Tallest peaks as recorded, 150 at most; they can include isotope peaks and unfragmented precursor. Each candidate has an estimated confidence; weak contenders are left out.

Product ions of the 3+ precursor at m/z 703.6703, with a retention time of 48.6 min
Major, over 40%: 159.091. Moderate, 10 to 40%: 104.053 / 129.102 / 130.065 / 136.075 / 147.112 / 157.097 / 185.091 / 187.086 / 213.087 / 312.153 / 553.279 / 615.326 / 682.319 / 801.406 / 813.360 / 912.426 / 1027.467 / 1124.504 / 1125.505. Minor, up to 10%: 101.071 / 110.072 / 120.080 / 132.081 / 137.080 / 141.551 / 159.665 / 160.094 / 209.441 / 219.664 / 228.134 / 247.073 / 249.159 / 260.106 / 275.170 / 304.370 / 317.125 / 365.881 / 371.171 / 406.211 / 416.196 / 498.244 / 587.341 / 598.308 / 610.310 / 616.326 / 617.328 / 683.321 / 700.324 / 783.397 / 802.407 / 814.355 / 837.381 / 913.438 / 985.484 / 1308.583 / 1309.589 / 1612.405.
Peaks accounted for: 101.071: Q immonium, 104.053: M immonium, 120.080: b3-H2O^2, 129.102: y1-H2O, 147.112: y1, 157.097: int PS-CO, 159.091: W immonium, 160.094: W immonium iso1, 185.091: int PS, 213.087: int PD, 228.134: int QV, 260.106: int MQ, 275.170: y3, 312.153: int PDV, 317.125: int GMQ, 371.171: b4-NH3, 406.211: y4, 416.196: int GMQV, 498.244: b5-H2O, 553.279: y5, 615.326: b6, 616.326: b6 iso1, 617.328: b6 iso2, 682.319: y6, 683.321: y6 iso1, 783.397: b7-H2O, 801.406: b7, 802.407: b7 iso1, 813.360: y7, 912.426: y8, 985.484: b9, 1124.504: y10, 1125.505: y10 iso1, 1308.583: y12, 1309.589: y12 iso1
Top hit: KAGMQVWPSPDVMEFMGAK
Confidence: firm, 99%
Modifications: none
Mass error: -0.1 ppm
Backbone bonds with an ion: 10 of 18
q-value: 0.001
Observed mass: 2107.989 Da
Stretches of unproven order: K1-V6, P8-S9, P10-D11, G17-A18

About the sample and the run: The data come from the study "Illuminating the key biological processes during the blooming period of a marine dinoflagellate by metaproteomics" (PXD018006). Material from Prorocentrum donghaiense was analysed. Digest: trypsin. The instrument in this experiment was Q Exactive HF; ions were fragmented by HCD.